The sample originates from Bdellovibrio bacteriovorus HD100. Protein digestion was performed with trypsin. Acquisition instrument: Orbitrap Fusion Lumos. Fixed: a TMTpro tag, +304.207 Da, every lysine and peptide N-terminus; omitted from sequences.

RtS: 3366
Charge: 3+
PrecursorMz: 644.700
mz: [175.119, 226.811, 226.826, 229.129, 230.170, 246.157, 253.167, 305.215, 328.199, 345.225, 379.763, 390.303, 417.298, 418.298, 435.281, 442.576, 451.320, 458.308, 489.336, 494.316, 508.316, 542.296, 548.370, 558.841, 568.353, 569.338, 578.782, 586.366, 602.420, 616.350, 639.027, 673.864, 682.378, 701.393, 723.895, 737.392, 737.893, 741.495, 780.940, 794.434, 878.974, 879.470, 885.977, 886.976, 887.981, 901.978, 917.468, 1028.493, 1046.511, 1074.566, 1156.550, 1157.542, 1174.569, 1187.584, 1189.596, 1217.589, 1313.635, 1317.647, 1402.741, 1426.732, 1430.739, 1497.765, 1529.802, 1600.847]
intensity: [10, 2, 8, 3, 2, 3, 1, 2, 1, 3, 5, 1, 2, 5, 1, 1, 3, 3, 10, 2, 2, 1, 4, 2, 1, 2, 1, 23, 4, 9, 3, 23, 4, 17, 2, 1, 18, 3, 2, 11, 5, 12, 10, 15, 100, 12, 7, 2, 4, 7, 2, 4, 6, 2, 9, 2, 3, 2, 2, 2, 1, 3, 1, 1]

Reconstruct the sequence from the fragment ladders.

Precursor record: m/z 644.700 | charge 3+ | neutral mass 1931.078 Da.

y fragments, read from the C-terminus, starting with one water and one proton (19.018):
y1 175.119: +156.101 = R
y2 246.157: +71.038 = A
y3 345.225: +99.068 = V
y4 458.308: +113.083 = L/I
y5 586.366: +128.058 = Q
y6 701.393: +115.027 = D
y8 917.468: +216.075 = a mass that would fit C + L/I, or D + T, or E + S
y9 1046.511: +129.043 = E
y10 1174.569: +128.058 = Q
MH+ - last y ion: 757.52 = a stretch of undetermined residues

b series, N-terminal residue first, counted from a proton (1.007):
b1 418.298: +417.291 = L/I with the terminal +304.21
b2 489.336: +71.038 = A
b3 602.420: +113.084 = L/I

Joining the ladders at b 602.420 and y 1174.569: 156.10 = R

Partial sequence: LALRQE{216.075}DQLVAR. I and L are not distinguished.

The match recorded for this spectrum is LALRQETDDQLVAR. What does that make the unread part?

- TD: calculated 216.075, observed 216.075
Whole peptide: calculated 1931.076 Da, measured 1931.078.

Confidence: near certain
Peaks accounted for:
* 175.12 = y1
* 229.13 = y2-17
* 246.16 = y2
* 305.22 = whole tag
* 328.20 = y3-17
* 345.23 = y3
* 379.76 = b4^2
* 390.30 = a1
* 418.30 = b1
* 435.28 = b5-17^2
* 458.31 = y4
* 489.34 = b2
* 508.32 = b6^2
* 558.84 = b7^2
* 569.34 = y5-17
* 578.78 = y10-18^2
* 586.37 = y5
* 602.42 = b3
* 616.35 = b8^2
* 639.03 = precursor-17^3
* 673.86 = b9^2
* 701.39 = y6
* 737.89 = b10^2
* 741.50 = b4-17
* 794.43 = b11^2
* 917.47 = y8
* 1028.49 = y9-18
* 1046.51 = y9
* 1156.55 = y10-18
* 1157.54 = y10-17
* 1174.57 = y10
* 1313.64 = y11-17
* 1426.73 = y12-17
* 1497.77 = y13-17